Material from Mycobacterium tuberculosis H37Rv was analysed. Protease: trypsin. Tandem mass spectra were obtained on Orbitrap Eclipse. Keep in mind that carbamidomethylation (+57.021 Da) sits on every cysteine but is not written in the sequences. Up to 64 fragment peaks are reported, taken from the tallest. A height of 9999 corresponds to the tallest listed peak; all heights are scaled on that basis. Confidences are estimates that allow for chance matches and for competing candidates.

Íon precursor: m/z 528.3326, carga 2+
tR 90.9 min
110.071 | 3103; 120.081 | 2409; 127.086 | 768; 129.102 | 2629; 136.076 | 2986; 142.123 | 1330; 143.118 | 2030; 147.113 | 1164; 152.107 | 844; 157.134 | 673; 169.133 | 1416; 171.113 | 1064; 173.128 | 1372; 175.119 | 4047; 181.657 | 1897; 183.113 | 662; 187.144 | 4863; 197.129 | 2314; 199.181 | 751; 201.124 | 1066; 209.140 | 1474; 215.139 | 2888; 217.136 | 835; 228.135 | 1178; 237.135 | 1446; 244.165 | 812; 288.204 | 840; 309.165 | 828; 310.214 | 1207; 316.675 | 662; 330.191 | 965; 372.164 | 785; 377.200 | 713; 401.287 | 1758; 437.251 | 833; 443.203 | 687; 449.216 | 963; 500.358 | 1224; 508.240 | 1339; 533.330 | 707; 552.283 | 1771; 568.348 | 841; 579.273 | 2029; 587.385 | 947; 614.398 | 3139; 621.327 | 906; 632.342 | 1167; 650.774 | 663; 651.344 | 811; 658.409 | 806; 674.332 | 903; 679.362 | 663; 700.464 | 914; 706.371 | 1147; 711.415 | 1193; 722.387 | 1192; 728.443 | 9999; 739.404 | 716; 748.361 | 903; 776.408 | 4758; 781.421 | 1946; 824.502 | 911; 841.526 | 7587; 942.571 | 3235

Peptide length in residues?
Its length is 9 residues.

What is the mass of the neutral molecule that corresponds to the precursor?
1054.651 Da [(m/z − 1.00728) × 2].

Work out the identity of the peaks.
175.12 (y(1) +R) | 288.20 (y(2) +L) | 401.29 (y(3) +L) | 500.36 (y(4) +V) | 614.40 (y(5) +N) | 728.44 (y(6) +N) | 841.53 (y(7) +I) | 942.57 (y(8) +T) | 215.14 (b(2) +LT) | 711.42 (y(6)-NH3) | 824.50 (y(7)-NH3) | 197.13 (b(2)-H2O) | 310.21 (b(3)-H2O) | 187.14 (a(2)) | 228.14 (int. IN)

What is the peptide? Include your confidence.
LTINNVLLR - 99%

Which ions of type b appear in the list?
b2.

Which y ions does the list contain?
y1, y2, y3, y4, y5, y6, y7 and y8.

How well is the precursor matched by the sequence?
Against the calculated m/z of 528.3322, the error is +0.7 ppm.

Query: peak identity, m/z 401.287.
Assignment for m/z 401.287: y(3), i.e. the last 3 residues (LLR), charge 1+.